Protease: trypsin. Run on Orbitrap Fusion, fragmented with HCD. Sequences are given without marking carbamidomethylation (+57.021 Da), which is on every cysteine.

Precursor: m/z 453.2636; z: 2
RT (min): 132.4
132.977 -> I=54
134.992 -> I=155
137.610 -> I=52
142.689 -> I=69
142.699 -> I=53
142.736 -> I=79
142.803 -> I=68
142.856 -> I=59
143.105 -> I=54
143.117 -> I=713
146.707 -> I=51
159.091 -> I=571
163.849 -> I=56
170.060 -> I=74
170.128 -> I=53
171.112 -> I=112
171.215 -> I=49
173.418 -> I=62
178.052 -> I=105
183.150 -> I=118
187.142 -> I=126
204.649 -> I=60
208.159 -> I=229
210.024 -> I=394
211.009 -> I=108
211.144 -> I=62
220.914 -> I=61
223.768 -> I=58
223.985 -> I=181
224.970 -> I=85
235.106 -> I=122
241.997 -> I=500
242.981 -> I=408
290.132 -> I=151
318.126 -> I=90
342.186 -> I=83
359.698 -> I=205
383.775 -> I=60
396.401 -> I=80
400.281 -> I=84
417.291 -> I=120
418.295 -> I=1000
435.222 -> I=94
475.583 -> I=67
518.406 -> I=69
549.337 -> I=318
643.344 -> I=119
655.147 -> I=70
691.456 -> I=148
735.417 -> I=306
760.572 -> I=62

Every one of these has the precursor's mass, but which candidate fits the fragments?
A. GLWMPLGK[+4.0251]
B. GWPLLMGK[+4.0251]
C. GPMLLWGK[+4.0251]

Answer: A

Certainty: 98%
Labelled peaks: 143.117 a2; 159.091 immonium W; 171.112 b2; 183.150 internal PL-CO; 208.159 y2; 211.144 internal PL; 290.132 internal WM-CO; 318.126 internal WM; 342.186 internal MPL; 359.698 y6-NH3(2+); 418.295 y4; 549.337 y5; 735.417 y6